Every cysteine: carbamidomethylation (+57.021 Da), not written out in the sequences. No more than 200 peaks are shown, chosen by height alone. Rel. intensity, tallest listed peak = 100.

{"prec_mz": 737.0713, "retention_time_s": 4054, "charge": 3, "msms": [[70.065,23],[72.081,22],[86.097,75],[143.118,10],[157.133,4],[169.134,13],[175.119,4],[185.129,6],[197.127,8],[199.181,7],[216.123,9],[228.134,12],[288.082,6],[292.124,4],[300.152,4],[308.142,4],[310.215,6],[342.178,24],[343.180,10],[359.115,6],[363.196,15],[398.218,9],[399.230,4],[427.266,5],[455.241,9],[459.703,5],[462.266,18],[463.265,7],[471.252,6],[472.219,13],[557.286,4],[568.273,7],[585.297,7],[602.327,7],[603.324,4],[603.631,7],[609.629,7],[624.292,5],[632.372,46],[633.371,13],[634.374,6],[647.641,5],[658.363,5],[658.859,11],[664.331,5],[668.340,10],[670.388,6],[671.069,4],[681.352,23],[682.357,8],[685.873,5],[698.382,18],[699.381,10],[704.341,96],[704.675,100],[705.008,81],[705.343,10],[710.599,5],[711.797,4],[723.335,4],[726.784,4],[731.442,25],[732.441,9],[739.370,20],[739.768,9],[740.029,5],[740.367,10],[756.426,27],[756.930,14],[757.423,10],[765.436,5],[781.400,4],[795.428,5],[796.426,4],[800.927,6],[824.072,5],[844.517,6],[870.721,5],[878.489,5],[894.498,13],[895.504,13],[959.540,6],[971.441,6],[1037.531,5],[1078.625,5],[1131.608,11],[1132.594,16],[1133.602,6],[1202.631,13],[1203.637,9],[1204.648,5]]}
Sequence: LNNISGVPVLAN[Deamidated]GDLVGIVTSR
Chance of being right: 95%
Lower-ranked matches: none in contention
Mods: deamidation on N12; Monoisotopic mass: 2208.2114 Da; Taxon: Pseudomonas taiwanensis; Observed mass: 2208.192 Da; Residues the ladder does not order: I4-V7, N12-G13, G17-I18, T20-S21
Peak annotations: 70.065 is Imm-P; 72.081 is Imm-V; 86.097 is Imm-L/I; 157.133 is internal LA-CO; 169.134 is internal VP-CO; 175.119 is y1+; 185.129 is internal LA; 197.127 is internal VP; 228.134 is b2+; 288.082 is internal N[Deamidated]GD; 310.215 is internal PVL; 342.178 is b3+; 343.180 is b3+ 13C; 363.196 is y3+; 462.266 is y4+; 463.265 is y4+ 13C; 632.372 is y6+; 633.371 is y6+ 13C; 634.374 is y6+ 13C2; 658.363 is y13++; 670.388 is a7+; 681.352 is b7-NH3+; 682.357 is b7-NH3+ 13C; 698.382 is b7+; 699.381 is y21+++; 731.442 is y7+; 732.441 is y7+ 13C; 756.426 is y15++; 756.930 is y15++ 13C; 795.428 is b8+; 796.426 is b8+ 13C; 844.517 is y8+; 894.498 is b9+; 895.504 is b9+ 13C; 959.540 is y9+; 1078.625 is b11+; 1131.608 is y11+; 1202.631 is y12+; 1203.637 is y12+ 13C; 1204.648 is y12+ 13C2

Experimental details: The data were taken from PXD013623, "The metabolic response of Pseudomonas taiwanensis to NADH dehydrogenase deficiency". Sample from Pseudomonas taiwanensis. For digestion, trypsin was used. Source instrument: 6550 iFunnel Q-TOF LC/MS.